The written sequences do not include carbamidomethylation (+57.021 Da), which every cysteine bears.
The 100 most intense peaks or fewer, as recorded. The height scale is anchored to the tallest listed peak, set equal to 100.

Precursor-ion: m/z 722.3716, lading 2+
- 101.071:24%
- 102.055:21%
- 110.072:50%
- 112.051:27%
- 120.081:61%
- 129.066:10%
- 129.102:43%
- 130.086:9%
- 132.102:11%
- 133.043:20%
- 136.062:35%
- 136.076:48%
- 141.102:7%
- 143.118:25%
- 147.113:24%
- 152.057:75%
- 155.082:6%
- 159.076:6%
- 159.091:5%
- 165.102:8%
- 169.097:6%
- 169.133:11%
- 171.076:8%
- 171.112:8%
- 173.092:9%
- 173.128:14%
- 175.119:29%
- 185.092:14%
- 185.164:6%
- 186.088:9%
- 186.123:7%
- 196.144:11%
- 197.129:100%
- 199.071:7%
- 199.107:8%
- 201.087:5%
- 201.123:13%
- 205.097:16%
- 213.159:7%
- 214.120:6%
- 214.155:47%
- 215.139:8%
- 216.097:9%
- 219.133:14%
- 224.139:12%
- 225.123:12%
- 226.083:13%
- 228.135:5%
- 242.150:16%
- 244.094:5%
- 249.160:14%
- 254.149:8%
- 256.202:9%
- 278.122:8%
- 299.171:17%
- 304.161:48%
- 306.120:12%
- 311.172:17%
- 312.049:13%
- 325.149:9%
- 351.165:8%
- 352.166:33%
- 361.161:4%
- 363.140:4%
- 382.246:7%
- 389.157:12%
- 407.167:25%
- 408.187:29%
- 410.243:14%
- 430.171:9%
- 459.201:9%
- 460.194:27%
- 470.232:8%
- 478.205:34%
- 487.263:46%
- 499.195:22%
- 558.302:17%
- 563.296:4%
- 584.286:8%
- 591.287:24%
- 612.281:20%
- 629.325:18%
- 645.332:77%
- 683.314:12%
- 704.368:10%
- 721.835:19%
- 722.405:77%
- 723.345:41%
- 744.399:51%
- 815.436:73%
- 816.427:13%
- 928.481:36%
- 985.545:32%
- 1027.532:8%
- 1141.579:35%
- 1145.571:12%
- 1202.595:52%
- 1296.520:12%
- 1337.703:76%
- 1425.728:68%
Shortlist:
#1 QLGCGLAVSAPGSAR 99%
Formula: C59H102N20O20S
Precursor error: -0.9 ppm
Bond coverage: 9 of 14
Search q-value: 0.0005
Organism: Mus musculus
Peak labels: 101.071 a1, 133.043 Imm-C(cam), 175.119 y1, 214.155 a2, 216.097 internal GSA, 224.139 b2-H2O, 225.123 b2-NH3, 242.150 b2, 299.171 b3, 459.201 b4, 470.232 y5-NH3, 487.263 y5, 499.195 b5-NH3, 558.302 y6, 612.281 b6-NH3, 645.332 y7, 683.314 b7-NH3, 744.399 y8, 815.436 y9, 985.545 y11, 1145.571 y12, 1202.595 y13

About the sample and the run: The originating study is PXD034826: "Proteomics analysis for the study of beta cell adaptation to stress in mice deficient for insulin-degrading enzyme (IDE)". The analysed material came from Mus musculus. Sample conditions: strain: NOD; material: pancreatic islets. Digested with trypsin. Acquired on timsTOF. Fragments with a clear isotope pattern were recalculated as singly charged ions.